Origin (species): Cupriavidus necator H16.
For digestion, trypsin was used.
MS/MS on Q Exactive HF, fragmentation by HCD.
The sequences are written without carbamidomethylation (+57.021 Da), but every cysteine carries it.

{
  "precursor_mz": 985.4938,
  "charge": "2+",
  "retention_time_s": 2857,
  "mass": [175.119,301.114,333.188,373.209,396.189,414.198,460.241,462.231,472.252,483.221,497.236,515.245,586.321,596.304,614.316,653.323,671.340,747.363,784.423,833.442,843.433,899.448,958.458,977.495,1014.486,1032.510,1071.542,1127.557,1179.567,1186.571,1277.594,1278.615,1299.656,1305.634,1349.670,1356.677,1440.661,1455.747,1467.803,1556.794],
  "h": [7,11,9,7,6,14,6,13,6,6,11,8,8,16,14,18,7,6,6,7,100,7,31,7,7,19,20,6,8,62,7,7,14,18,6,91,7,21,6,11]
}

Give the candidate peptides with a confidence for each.
#1 LGAGDTVGIDIDPNAVEASR | 0.99

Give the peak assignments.
175.119 [y1] | 301.114 [int GAGD] | 333.188 [y3] | 396.189 [b5-H2O] | 414.198 [b5] | 462.231 [y4] | 497.236 [b6-H2O] | 515.245 [b6] | 586.321 [a7] | 596.304 [b7-H2O] | 614.316 [b7] | 653.323 [b8-H2O] | 671.340 [b8] | 784.423 [b9] | 843.433 [y8] | 899.448 [b10] | 958.458 [y9] | 1071.542 [y10] | 1127.557 [b12] | 1186.571 [y11] | 1299.656 [y12] | 1356.677 [y13] | 1455.747 [y14] | 1556.794 [y15]

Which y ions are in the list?
y1, y3, y4, y8, y9, y10, y11, y12, y13, y14 and y15.

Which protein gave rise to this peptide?
Ribosomal protein L11 methyltransferase (prmA, Q0K6X3), residues 186 to 205.

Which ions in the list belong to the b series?
b5, b6, b7, b8, b9, b10 and b12.

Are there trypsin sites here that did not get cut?
No missed sites.